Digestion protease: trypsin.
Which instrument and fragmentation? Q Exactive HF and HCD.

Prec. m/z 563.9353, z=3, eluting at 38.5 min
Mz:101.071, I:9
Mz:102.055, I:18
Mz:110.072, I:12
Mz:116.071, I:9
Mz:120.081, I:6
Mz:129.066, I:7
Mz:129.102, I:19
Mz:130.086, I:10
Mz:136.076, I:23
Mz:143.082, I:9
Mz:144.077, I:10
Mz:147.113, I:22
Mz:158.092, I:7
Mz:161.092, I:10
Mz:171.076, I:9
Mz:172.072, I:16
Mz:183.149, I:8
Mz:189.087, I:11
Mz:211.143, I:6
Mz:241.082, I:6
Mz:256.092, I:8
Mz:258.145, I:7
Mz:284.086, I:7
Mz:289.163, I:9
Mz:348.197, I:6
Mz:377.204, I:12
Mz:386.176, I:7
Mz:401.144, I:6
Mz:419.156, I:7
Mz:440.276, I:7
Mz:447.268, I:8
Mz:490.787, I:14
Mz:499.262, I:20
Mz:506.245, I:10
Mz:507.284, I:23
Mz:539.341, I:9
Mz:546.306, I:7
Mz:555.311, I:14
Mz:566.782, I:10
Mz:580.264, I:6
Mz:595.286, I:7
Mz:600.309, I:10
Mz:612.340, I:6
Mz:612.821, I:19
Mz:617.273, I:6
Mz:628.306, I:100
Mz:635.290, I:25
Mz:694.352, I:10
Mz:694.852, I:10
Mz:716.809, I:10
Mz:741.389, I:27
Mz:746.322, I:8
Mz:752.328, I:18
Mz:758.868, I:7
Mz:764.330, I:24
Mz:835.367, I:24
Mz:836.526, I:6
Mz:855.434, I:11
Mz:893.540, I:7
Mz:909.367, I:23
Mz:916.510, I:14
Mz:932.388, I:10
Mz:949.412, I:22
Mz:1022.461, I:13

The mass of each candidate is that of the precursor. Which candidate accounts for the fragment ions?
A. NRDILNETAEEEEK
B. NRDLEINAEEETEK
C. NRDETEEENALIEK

NRDLEINAEEETEK, candidate B.

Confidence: 99%
Fragment ions: 102.055 immonium E, 129.102 y1-H2O, 130.086 y1-NH3, 147.113 y1, 258.145 y2-H2O, 377.204 y3, 386.176 b3, 499.262 b4, 506.245 y4, 600.309 a5, 617.273 y5-H2O, 628.306 b5, 635.290 y5, 741.389 b6, 746.322 y6-H2O, 764.330 y6, 835.367 y7, 855.434 b7, 932.388 y8-NH3, 949.412 y8